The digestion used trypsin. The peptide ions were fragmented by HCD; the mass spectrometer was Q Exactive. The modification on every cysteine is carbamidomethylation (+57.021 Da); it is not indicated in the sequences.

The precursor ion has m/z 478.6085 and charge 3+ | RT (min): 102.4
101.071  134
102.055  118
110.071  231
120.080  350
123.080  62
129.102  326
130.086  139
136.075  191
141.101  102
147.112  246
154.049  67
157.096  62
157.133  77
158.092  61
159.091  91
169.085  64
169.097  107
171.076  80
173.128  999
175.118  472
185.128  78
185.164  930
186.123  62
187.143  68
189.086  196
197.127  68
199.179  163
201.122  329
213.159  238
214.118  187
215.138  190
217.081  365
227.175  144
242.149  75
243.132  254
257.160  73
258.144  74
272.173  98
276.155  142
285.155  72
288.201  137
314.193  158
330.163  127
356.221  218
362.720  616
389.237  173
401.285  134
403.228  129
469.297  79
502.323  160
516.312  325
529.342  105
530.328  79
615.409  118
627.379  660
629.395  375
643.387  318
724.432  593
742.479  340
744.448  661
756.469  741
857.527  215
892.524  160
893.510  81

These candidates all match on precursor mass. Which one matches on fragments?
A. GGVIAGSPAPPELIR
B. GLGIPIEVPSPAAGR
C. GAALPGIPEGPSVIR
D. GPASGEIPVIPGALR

A (GGVIAGSPAPPELIR).

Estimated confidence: confident, 99%
Fragment matches: 627.379 [y5+] | 362.720 [y6++] | 724.432 [y6+] | 175.118 [y1+] | 214.118 [b3+] | 389.237 [y7-H2O++] | 892.524 [y8+] | 314.193 [y5++] | 288.201 [y2+] | 401.285 [y3+] | 102.055 [imm(E)] | 530.328 [y4+] | 242.149 [int(IAG)] | 186.123 [a3+] | 158.092 [y1-NH3+]
Likely interfering peptide: VIEILIEK (2+), giving 147.112 [y1+] | 213.159 [b2+] | 276.155 [y2+] | 502.323 [y4+] | 615.409 [y5+] | 744.448 [y6+] | 857.527 [y7+]